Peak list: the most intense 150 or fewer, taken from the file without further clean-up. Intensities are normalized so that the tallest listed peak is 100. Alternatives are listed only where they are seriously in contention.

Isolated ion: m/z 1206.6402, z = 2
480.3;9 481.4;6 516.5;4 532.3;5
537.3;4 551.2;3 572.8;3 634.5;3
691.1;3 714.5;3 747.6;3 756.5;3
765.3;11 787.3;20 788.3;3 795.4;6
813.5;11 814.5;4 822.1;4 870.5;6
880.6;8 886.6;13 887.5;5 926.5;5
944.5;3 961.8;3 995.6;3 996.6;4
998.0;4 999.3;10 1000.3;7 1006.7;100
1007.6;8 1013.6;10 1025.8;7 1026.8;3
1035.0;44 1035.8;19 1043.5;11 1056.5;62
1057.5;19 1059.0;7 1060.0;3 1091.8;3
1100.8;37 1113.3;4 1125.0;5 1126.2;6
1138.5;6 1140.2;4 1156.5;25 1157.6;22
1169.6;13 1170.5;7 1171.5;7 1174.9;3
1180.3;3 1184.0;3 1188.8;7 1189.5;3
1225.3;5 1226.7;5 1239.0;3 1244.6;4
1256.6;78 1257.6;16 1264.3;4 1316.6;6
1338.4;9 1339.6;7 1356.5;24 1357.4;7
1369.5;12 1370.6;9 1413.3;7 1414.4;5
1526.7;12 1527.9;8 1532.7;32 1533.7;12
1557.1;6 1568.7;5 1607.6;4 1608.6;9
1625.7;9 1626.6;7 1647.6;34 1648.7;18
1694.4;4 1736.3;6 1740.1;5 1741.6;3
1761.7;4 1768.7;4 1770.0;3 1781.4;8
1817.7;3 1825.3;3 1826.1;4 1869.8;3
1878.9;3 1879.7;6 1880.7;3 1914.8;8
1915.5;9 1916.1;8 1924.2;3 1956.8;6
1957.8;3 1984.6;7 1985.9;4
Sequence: VLMGPPGLDYISLGLVDEDAIPK (near certain)
Calculated mass: 2411.2658 Da
Backbone bonds with an ion: 14 of 22
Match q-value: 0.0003
From protein: Os01g0511200 protein (Os01g0511200, Q5QN66)
Organism: Oryza sativa
Residues whose order the peaks leave open: V1-L2, P6-L8, D17-E18, D19-K23
Matched peaks: 480.3 (b5-H2O), 765.3 (b8), 787.3 (y7), 788.3 (y7 iso1), 880.6 (b9), 886.6 (y8), 887.5 (y8 iso1), 999.3 (y9), 1000.3 (y9 iso1), 1006.7 (y19++), 1035.0 (y20++), 1043.5 (b10), 1056.5 (y10), 1057.5 (y10 iso1), 1100.8 (y21++), 1138.5 (b11-H2O), 1156.5 (b11), 1157.6 (b11 iso1), 1169.6 (y11), 1170.5 (y11 iso1), 1256.6 (y12), 1257.6 (y12 iso1), 1338.4 (b13-H2O), 1339.6 (b13-H2O iso1), 1356.5 (b13), 1357.4 (b13 iso1), 1369.5 (y13), 1370.6 (y13 iso1), 1526.7 (b15), 1527.9 (b15 iso1), 1532.7 (y14), 1533.7 (y14 iso1), 1625.7 (b16), 1626.6 (b16 iso1), 1647.6 (y15), 1648.7 (y15 iso1), 1869.8 (b18), 1914.8 (y18)

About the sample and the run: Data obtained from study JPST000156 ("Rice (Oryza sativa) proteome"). Source species: Oryza sativa. Shotgun proteogenomics of undifferentiated cultured rice cells to build a proteome database that maps peptides to the rice genome and finds novel gene features. Tryptic digests were analysed unfractionated or after strong cation exchange or isoelectric focusing fractionation. Sample conditions: material: undifferentiated cultured cells; extract: tryptic digest. The protease here was trypsin. Run on LTQ Orbitrap. MS2 resolution: low (0.5 m/z tolerance).